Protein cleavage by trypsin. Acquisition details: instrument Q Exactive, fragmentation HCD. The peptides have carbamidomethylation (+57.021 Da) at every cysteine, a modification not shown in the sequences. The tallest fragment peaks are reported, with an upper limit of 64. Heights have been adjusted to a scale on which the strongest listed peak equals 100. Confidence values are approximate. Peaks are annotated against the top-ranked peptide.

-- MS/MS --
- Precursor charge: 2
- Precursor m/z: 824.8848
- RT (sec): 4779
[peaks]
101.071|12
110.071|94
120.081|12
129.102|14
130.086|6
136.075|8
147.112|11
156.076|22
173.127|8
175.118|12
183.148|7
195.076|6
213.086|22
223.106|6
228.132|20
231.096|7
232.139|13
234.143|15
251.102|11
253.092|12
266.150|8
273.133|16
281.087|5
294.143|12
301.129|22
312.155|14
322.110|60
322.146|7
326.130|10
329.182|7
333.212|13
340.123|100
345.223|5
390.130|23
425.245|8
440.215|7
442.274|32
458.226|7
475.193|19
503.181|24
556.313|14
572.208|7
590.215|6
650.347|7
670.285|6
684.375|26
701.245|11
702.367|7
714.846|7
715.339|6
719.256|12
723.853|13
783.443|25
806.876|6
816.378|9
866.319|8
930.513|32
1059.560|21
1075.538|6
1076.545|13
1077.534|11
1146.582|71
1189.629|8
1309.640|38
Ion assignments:
y1 +R 175.118
y2 +G 232.139
y3 +L 345.223
y4 +P 442.274
y5 +N 556.313
y6 +Q 684.375
y7 +V 783.443
y8 +F 930.513
y9 +E 1059.560
y10 +S 1146.582
y11 +Y 1309.640
y12(2+) +H 723.853
b3 +SDH 340.123
b4 +Y 503.181
b5 +S 590.215
b6 +E 719.256
b7 +F 866.319
y4-NH3 425.245
y12-H2O(2+) 714.846
y12-NH3(2+) 715.339
b3-H2O 322.110
b5-H2O 572.208
b6-H2O 701.245
a4 475.193
p-NH3(2+) 816.378
int(YS-CO) 223.106
int(VQ) 228.132
int(YS) 251.102
int(DH) 253.092
int(HY-CO) 273.133
int(HY) 301.129
imm(Q) 101.071
imm(H) 110.071
imm(F) 120.081
imm(Y) 136.075
ID: SDHYSEFVQNPLGR - high
Elemental formula: C72H105N21O24
Monoisotopic mass: 1647.7641 Da
Precursor error: -5.5 ppm
Matched intensity: 73%
Cleavages seen: 12 of 13
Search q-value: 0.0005
Residues the ladder does not order: S1-D2